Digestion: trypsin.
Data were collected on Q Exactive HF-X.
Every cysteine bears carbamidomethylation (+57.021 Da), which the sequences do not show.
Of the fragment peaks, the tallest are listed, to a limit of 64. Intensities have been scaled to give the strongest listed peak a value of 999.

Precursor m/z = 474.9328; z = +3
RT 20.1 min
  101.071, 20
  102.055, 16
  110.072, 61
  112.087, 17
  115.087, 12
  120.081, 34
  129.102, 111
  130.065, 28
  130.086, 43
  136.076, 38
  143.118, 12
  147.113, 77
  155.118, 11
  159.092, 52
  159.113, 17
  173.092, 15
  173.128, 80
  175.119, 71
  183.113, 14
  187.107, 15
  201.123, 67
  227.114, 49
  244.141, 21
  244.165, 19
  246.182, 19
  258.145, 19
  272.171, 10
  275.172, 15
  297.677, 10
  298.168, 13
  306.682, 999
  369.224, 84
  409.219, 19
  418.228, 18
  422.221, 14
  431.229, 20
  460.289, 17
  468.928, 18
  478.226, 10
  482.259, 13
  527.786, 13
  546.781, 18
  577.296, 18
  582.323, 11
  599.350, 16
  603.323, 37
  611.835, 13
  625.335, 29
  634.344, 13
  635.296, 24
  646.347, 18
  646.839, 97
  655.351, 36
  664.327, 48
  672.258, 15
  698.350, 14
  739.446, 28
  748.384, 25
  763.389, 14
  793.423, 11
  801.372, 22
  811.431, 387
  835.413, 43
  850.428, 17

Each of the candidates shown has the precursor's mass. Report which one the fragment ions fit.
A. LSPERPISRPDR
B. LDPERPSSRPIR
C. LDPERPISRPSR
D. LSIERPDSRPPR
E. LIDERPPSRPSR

D, sequence LSIERPDSRPPR. b and y ions matched in the spectrum: 4 for A, 2 for B, 2 for C, 10 for D and 2 for E.

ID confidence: high
Interpreted peaks: immonium E at 102.055 | immonium R-NH3 at 112.087 | a2+ at 173.128 | y1+ at 175.119 | b2-H2O+ at 183.113 | b2+ at 201.123 | int(SR) at 244.141 | y2+ at 272.171 | y5-H2O++ at 297.677 | y5-NH3++ at 298.168 | y5++ at 306.682 | y3+ at 369.224 | p-H2O+++ at 468.928 | y8-NH3++ at 482.259 | b9++ at 527.786 | y9-NH3++ at 546.781 | b5-NH3+ at 582.323 | b5+ at 599.350 | y10-NH3++ at 603.323 | y10++ at 611.835 | y11-H2O++ at 646.347 | y11-NH3++ at 646.839 | y11++ at 655.351 | b7-H2O+ at 793.423 | b7+ at 811.431